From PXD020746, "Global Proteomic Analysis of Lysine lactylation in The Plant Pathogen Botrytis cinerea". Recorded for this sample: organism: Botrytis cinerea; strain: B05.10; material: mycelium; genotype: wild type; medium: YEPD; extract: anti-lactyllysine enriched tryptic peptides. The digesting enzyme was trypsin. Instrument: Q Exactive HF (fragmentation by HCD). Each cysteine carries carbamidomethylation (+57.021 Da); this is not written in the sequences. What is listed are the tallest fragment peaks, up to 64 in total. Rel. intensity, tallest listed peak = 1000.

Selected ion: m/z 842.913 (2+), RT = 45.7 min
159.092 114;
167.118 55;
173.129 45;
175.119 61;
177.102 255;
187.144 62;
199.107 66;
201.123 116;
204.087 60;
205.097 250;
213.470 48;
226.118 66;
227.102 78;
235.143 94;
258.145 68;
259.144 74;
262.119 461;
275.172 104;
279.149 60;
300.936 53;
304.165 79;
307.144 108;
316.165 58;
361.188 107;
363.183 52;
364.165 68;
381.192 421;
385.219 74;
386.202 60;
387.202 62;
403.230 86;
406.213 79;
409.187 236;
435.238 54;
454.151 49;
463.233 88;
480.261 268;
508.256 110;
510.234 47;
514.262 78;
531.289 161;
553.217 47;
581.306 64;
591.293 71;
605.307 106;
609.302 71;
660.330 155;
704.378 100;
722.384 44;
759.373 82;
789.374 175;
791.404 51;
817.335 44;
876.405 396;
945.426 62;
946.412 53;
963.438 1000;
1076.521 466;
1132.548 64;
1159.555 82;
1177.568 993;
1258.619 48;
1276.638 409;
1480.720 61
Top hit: GFGFVTLSSEEQQQK (prob. 0.99)
PTMs: none | Calculated monoisotopic mass: 1683.8104 Da | Intensity explained: 78% | Backbone bonds with an ion: 12 of 14 | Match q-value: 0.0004 | Neutral mass: 1683.811 Da
Identified fragments:
159.092 114 n/a;
167.118 55 n/a;
173.129 45 VT-CO internal;
175.119 61 n/a;
177.102 255 a2;
187.144 62 n/a;
199.107 66 n/a;
201.123 116 VT internal;
204.087 60 n/a;
205.097 250 b2;
213.470 48 n/a;
226.118 66 n/a;
227.102 78 n/a;
235.143 94 n/a;
258.145 68 y2-NH3;
259.144 74 n/a;
262.119 461 b3;
275.172 104 y2;
279.149 60 n/a;
300.936 53 n/a;
304.165 79 GFV internal;
307.144 108 n/a;
316.165 58 n/a;
361.188 107 n/a;
363.183 52 n/a;
364.165 68 n/a;
381.192 421 a4;
385.219 74 y3-H2O;
386.202 60 y3-NH3;
387.202 62 n/a;
403.230 86 y3;
406.213 79 n/a;
409.187 236 b4;
435.238 54 n/a;
454.151 49 n/a;
463.233 88 n/a;
480.261 268 a5;
508.256 110 b5;
510.234 47 n/a;
514.262 78 y4-NH3;
531.289 161 y4;
553.217 47 n/a;
581.306 64 a6;
591.293 71 b6-H2O;
605.307 106 n/a;
609.302 71 b6;
660.330 155 y5;
704.378 100 b7-H2O;
722.384 44 b7;
759.373 82 n/a;
789.374 175 y6;
791.404 51 b8-H2O;
817.335 44 n/a;
876.405 396 y7;
945.426 62 y8-H2O;
946.412 53 y8-NH3;
963.438 1000 y8;
1076.521 466 y9;
1132.548 64 n/a;
1159.555 82 y10-H2O;
1177.568 993 y10;
1258.619 48 y11-H2O;
1276.638 409 y11;
1480.720 61 y13